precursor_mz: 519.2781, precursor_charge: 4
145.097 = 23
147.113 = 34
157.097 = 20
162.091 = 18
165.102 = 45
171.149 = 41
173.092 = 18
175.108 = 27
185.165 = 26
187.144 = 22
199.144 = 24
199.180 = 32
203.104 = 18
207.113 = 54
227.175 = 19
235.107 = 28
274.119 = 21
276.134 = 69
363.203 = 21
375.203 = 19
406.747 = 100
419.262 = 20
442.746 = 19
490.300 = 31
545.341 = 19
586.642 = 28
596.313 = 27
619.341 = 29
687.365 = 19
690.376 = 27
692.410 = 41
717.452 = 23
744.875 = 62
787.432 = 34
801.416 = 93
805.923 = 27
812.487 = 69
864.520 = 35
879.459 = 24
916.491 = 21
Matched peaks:
  147.113 y1
  276.134 b2
  375.203 b3
  419.262 y4
  442.746 y9++
  490.300 y5
  619.341 y6
  687.365 y13++
  690.376 y7
  787.432 y8
Interpretation: FQVVINGREFPPAEAGSKK
ID confidence: probable
Chemical formula: C94H148N26O27
Error: -8.4 ppm
Explained intensity: 23%
Backbone bonds with an ion: 10 of 18
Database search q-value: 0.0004
Taxon: Homo sapiens
Order not fixed by the main ion series: F1-Q2, V4-N6, G7-F10, G16-K18

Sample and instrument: Species of origin: Homo sapiens. Experimental condition: strain: HEK-293T; material: cells. The digestion used trypsin. MS/MS on Q Exactive, fragmentation by HCD.